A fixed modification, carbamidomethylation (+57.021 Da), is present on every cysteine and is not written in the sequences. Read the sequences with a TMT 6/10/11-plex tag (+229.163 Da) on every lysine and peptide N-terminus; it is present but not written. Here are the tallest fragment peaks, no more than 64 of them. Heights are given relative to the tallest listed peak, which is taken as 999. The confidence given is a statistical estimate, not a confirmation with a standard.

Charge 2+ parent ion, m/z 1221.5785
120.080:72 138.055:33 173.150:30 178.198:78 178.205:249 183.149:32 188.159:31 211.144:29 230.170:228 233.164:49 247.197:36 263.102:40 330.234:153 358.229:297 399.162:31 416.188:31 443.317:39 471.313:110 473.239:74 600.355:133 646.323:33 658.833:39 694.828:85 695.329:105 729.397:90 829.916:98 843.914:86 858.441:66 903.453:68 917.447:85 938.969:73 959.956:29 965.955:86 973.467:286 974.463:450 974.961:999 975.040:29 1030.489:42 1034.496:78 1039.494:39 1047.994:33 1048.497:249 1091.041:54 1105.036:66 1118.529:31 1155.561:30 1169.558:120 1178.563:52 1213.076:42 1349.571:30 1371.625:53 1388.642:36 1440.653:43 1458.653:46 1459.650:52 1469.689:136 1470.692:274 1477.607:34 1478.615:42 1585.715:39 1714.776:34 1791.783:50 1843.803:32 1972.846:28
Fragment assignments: {"y13": 1469.689, "b1": 358.229, "b2": 471.313, "b3": 600.355, "b4": 729.397, "b5": 858.441, "b6": 973.467, "b7": 1030.489, "b10": 1388.642, "b10 2+": 694.828, "b15 2+": 974.463, "b16 2+": 1047.994, "b10-NH3": 1371.625, "b11-NH3": 1458.653, "b15-NH3 2+": 965.955, "a1": 330.234, "a2": 443.317, "precursor-NH3 2+": 1213.076, "internal DGSR": 416.188, "internal PLFD": 473.239, "imm. F": 120.080, "whole tag": 230.170, "b10 2+ isotope": 695.329, "b15 2+ isotope": 974.961, "b11-NH3 isotope": 1459.650}
Sequence: QLEEEDGSRDSPLFDFIES 0.99
Modified residues: only the fixed ones | Molecular formula: C103[13C]4H161N24[15N]O40 | Error: -0.5 ppm | Share of listed intensity explained: 60% | Bonds covered: 10 of 18 | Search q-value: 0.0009 | Protein's organism: Mus musculus | Termini: one end was not made by the enzyme

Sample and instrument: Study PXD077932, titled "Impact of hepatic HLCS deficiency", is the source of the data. Sample from Mus musculus. The sample: run type: fraction series; material: liver; genotype: Hlcs floxed; time: 24 h fasted; tmt mix: eGFP-injected control and iCre-injected Hlcs liver knockout; fraction: 23. Protein digestion was performed with trypsin. MS instrument: Orbitrap Fusion Lumos | fragmentation: HCD.